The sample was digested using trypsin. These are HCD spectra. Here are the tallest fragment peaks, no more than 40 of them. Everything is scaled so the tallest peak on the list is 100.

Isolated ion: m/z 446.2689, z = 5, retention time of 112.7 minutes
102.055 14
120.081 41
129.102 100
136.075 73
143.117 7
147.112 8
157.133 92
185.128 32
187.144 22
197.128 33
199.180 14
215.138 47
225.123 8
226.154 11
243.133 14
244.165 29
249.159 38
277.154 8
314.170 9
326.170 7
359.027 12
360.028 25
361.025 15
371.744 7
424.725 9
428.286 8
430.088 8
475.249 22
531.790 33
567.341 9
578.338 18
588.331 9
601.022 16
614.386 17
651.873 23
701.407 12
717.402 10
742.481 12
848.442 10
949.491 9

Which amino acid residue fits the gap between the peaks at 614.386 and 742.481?
Spacing 128.095 -> lysine (K), residue mass 128.095.

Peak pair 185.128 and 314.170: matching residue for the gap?
Observed difference: 129.042. Matching residue: glutamate (E). Residue mass: 129.043.

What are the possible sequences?
#1 ALELTGLKVFGNEIKLEKPK (confidence 99%)

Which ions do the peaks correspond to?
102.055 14 imm. E
120.081 41 imm. F
129.102 100 y1-H2O
136.075 73 n/a
143.117 7 n/a
147.112 8 y1
157.133 92 a2
185.128 32 b2
187.144 22 n/a
197.128 33 n/a
199.180 14 n/a
215.138 47 n/a
225.123 8 n/a
226.154 11 y2-H2O
243.133 14 n/a
244.165 29 y2
249.159 38 n/a
277.154 8 n/a
314.170 9 b3
326.170 7 n/a
359.027 12 n/a
360.028 25 n/a
361.025 15 n/a
371.744 7 y6^2+
424.725 9 n/a
428.286 8 y7^2+
430.088 8 n/a
475.249 22 n/a
531.790 33 n/a
567.341 9 y15^3+
578.338 18 y10^2+
588.331 9 n/a
601.022 16 y16^3+
614.386 17 y5
651.873 23 y11^2+
701.407 12 y12^2+
717.402 10 n/a
742.481 12 y6
848.442 10 n/a
949.491 9 n/a

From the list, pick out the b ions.
b2 and b3.

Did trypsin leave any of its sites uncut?
2: after K8 and K15.

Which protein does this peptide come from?
Nucleolin (NCL, P19338), residues 363 to 382.